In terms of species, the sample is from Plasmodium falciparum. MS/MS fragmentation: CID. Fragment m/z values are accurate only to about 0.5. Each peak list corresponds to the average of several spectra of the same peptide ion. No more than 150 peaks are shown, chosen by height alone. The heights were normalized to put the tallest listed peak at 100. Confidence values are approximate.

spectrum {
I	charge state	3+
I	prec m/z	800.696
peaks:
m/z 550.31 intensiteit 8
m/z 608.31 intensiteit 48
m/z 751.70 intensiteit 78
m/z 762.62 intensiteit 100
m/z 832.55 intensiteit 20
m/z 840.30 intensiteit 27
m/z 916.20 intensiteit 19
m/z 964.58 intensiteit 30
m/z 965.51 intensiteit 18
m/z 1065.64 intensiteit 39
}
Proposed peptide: KKNNS(ph)YTQMC(cam)TDQIFNISK
Match confidence: 0.40
Alternatives: KKNNSYT(ph)QMC(cam)TDQIFNISK, 0.25; KKNNSY(ph)TQMC(cam)TDQIFNISK, 0.20; KKNNSYTQMC(cam)T(ph)DQIFNISK, 0.05
Annotated peaks (best match):
  608.31 y5
  832.55 y7-NH3
  840.30 b13 2+
  916.20 b7
  964.58 y8
  965.51 y8 isotope
  1065.64 y9